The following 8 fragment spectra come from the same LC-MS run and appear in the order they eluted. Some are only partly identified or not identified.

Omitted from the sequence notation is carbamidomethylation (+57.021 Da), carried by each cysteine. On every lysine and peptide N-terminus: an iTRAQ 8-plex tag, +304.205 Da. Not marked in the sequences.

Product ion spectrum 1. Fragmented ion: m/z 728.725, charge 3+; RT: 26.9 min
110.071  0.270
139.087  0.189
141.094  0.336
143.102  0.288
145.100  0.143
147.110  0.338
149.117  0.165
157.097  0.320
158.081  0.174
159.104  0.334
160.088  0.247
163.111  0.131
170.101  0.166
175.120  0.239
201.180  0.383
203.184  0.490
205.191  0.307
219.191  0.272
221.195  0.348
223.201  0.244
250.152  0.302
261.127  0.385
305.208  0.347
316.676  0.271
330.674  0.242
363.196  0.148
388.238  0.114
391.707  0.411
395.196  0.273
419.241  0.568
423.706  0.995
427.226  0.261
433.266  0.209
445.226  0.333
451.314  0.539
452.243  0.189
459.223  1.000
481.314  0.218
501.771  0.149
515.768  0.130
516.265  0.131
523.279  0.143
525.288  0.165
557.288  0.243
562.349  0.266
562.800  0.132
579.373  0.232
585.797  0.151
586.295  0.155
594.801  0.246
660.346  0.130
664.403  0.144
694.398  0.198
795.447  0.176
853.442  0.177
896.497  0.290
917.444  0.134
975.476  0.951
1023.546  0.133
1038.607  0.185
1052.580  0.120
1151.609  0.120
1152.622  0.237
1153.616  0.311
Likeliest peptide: M(ox)AHEGALTGVTTDQK at M+1 99%
Peak assignments: b6++ = 459.223; b5++ = 423.706; y1 = 451.314; y8 = 1153.616; y5 = 896.497; b4++ = 395.196; immonium H = 110.071; y2-NH3 = 562.349; b9++ = 594.801; b8-H2O++ = 557.288; b3++ = 330.674; y2 = 579.373; y3 = 694.398; b1 = 452.243; b6-CH4SO = 853.442; y4 = 795.447; b9-H2O++ isotope = 586.295; b9-H2O++ = 585.797; b2 = 523.279; b6 = 917.444; b7++ isotope = 516.265; b7++ = 515.768; b3 = 660.346; y7 = 1052.580

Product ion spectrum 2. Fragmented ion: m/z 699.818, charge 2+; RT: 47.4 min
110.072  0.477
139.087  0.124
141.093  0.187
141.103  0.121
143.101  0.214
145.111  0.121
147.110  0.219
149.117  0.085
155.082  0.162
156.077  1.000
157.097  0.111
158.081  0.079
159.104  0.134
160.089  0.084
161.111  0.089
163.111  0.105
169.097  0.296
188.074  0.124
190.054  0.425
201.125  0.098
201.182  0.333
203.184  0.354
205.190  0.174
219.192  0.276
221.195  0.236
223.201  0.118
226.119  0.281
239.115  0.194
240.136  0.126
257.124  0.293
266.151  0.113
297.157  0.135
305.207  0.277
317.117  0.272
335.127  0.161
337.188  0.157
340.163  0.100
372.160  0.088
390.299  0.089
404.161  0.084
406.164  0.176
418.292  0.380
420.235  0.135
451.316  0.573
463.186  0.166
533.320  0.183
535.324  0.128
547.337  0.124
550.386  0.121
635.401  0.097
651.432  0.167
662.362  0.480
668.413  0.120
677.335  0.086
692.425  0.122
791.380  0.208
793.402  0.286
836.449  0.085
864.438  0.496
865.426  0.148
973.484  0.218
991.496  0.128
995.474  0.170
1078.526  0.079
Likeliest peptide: IEDMAMM(ox)TH 50%; alternatively LEDMAMM(ox)TH 50%
Peak assignments (best match): y1 = 156.077; b5 = 864.438; b3 = 662.362; immonium H = 110.072; b1 = 418.292; y2 = 257.124; b4 = 793.402; y2-H2O = 239.115; b6 = 995.474; b2 = 547.337; a1 = 390.299; a5 = 836.449; y3 = 404.161

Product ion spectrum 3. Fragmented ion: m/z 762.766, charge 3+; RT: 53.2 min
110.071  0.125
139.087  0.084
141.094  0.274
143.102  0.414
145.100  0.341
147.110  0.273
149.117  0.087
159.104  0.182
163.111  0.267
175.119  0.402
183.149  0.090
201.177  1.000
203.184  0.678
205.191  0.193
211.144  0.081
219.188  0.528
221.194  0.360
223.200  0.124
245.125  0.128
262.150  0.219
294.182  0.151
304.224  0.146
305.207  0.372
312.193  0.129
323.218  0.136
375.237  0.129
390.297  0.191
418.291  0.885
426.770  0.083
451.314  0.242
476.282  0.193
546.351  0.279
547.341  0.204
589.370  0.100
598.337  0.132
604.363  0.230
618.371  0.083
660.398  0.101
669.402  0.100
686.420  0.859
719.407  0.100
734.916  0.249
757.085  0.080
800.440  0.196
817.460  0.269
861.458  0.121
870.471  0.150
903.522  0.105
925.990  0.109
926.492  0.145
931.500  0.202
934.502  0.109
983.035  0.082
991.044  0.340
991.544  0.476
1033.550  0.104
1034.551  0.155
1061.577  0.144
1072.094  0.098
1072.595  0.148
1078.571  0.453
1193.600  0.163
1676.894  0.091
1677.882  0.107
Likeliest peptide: LQGGKDFNMPLTISR at M+1 99%
Peak assignments: b1 = 418.291; y6 = 686.420; y9 = 1078.571; y1 = 175.119; b2 = 546.351; y7 = 817.460; b8++ = 734.916; b6++ = 604.363; y2 = 262.150; y8 = 931.500; b9++ = 800.440; y4 = 476.282; a1 = 390.297; y10 = 1193.600; internal PLT-H2O = 294.182; y13++ = 870.471; y14-NH3++ isotope = 926.492; y3 = 375.237; internal PLT = 312.193; y2-NH3 = 245.125; y13-H2O++ = 861.458; y14++ = 934.502; y14-NH3++ = 925.990; b4 = 660.398; y5 = 589.370; y6-NH3 = 669.402

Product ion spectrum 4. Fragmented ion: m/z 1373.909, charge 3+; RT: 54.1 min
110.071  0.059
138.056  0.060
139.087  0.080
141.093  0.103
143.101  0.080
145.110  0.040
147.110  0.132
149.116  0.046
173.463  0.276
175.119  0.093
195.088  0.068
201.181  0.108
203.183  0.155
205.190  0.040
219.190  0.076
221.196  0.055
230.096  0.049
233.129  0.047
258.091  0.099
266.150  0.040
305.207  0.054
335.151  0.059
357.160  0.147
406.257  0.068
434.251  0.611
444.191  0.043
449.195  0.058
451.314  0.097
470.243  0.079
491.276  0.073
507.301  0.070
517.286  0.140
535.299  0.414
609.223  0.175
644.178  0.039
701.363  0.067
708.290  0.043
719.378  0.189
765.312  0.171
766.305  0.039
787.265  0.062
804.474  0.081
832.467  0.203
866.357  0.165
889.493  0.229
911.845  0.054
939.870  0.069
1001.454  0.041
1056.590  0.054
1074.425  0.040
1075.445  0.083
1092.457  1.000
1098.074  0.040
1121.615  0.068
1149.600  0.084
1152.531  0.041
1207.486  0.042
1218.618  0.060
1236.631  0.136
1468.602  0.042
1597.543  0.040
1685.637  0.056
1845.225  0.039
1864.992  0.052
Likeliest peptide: ETPSLGPYSPCVLCTCN(deam)GHSETCDPETGVCNCR 75%; alternatively ETPSLGPYSPCVLCTCNGHSETCDPETGVCNCR at M+1 15%
Peak assignments (best match): y9 = 1092.457; b1 = 434.251; b2 = 535.299; b6 = 889.493; b5 = 832.467; b4 = 719.378; y4 = 609.223; y6 = 765.312; y7 = 866.357; internal PCV = 357.160; b2-H2O = 517.286; b9 = 1236.631; internal PC = 258.091; y1 = 175.119; b8 = 1149.600; y9-NH3 = 1075.445; a5 = 804.474; internal PCVL = 470.243; a2 = 507.301; y16++ = 939.870; a1 = 406.257; internal GH = 195.088; a8 = 1121.615; b9-H2O = 1218.618; immonium H = 110.071; y2 = 335.151; y3 = 449.195; internal PC-CO = 230.096; internal SPCV = 444.191; y5 = 708.290; y10 = 1207.486; y9-H2O = 1074.425

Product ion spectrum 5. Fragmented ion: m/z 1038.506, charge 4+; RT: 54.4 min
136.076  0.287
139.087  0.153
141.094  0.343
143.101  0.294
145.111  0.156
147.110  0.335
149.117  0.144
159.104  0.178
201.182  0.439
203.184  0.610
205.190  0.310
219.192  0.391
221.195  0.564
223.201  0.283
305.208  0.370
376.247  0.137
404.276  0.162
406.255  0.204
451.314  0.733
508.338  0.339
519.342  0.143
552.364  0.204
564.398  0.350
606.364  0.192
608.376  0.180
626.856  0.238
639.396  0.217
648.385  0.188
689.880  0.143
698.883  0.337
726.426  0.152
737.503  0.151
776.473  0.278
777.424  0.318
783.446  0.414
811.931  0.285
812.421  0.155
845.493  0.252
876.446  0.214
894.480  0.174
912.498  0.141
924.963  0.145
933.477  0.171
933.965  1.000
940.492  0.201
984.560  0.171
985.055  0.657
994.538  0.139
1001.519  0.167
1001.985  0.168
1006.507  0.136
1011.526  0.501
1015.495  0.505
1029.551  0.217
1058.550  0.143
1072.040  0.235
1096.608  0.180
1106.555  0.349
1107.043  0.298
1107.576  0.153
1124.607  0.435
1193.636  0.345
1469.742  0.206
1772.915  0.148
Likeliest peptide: KGTGAGGDSGPEEDYLSLGAEACNFM(ox)QGSSTK at M+1 85%
Peak assignments: b14++ = 933.965; y1 = 451.314; b15++ = 1015.495; y5 = 783.446; b17-H2O++ = 1106.555; b10++ = 698.883; b17-NH3++ = 1107.043; immonium Y = 136.076; b12++ = 811.931; b8++ = 626.856; b16++ = 1072.040; y3 = 639.396; b13++ = 876.446; y2 = 552.364; y6-NH3 = 894.480; y4 = 726.426; b1 = 737.503; b14-H2O++ = 924.963; b10-H2O++ = 689.880; y7 = 1058.550; y7-CH4SO = 994.538

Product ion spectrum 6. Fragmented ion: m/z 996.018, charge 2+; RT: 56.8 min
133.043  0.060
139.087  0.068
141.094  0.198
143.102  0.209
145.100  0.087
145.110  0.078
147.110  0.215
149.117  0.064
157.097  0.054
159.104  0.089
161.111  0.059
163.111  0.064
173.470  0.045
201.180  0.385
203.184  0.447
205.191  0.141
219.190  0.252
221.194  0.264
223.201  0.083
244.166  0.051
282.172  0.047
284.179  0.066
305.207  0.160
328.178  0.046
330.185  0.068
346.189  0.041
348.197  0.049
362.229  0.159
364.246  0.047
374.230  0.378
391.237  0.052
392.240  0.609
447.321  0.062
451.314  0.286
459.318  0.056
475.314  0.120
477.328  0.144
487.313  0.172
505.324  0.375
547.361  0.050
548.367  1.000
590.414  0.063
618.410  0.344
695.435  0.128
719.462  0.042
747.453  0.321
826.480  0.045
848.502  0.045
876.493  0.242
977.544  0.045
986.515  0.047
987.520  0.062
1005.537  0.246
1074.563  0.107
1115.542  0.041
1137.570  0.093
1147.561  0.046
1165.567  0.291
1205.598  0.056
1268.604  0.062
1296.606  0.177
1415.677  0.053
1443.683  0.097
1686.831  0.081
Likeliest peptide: SILEEECMFPK 99%
Peak assignments: y2 = 548.367; b1 = 392.240; b2 = 505.324; b3 = 618.410; b4 = 747.453; b7 = 1165.567; y1 = 451.314; b6 = 1005.537; b5 = 876.493; b8 = 1296.606; b2-H2O = 487.313; a2 = 477.328; y3 = 695.435; b9 = 1443.683; a7 = 1137.570; a3 = 590.414; a8 = 1268.604; prec-NH3++ = 987.520; immonium C(cam) = 133.043; a9 = 1415.677; a1 = 364.246; y5 = 986.515; b7-H2O = 1147.561; y4 = 826.480; a5 = 848.502; a6 = 977.544; a4 = 719.462; y6 = 1115.542

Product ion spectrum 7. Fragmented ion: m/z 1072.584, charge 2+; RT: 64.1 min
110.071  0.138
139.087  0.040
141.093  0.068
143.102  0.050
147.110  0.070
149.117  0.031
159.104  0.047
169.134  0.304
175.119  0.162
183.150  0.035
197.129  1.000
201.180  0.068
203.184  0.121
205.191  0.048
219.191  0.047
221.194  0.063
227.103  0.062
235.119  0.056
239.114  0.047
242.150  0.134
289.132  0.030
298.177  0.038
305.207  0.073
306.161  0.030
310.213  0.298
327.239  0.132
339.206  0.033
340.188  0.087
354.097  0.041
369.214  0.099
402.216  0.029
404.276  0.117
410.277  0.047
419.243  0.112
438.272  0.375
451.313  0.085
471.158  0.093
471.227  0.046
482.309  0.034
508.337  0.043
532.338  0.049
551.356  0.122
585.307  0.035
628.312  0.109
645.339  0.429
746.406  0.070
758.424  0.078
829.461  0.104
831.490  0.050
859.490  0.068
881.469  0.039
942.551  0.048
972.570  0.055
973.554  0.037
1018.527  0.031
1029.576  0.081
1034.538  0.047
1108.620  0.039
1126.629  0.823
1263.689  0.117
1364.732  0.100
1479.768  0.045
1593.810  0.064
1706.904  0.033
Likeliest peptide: VQGLEQAVDNFEGK at M+2 45%
Peak assignments: b1 = 404.276; y1 = 451.313; y12-NH3 = 1593.810; b5 = 831.490; b2 = 532.338; y2 = 508.337; y5-NH3 = 881.469

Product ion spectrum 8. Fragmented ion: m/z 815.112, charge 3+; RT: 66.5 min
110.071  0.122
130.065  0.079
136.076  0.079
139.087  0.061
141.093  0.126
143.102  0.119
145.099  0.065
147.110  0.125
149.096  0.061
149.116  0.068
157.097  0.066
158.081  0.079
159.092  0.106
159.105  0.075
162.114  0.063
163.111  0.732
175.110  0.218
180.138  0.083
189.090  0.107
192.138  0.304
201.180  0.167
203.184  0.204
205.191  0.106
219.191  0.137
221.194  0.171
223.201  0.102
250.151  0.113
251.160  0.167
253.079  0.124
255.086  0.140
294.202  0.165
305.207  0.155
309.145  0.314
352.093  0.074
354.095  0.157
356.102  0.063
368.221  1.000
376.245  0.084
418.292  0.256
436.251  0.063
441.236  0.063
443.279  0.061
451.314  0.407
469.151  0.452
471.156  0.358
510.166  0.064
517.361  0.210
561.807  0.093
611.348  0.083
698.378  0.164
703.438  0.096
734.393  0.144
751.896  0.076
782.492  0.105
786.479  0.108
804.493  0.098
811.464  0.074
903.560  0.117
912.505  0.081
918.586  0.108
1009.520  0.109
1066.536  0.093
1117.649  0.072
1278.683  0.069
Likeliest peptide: ATEQFQLAVEALEQEK at M+1 45%
Peak assignments: y1 = 451.314; b4 = 734.393; b6 = 1009.520; b1 = 376.245

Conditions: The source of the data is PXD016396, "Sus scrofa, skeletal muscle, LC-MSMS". The material is from Sus scrofa domesticus. The sample: run type: fraction series; strain: Duroc x Landrace x Large White crossbred; material: longissimus dorsi skeletal muscle; multiplexed diets: control (1.31% lysine), lysine deficiency (0.83% lysine), lysine rescue, pooled reference; fraction: 10. Digestion: trypsin. Recorded with HCD fragmentation (instrument: Orbitrap Fusion).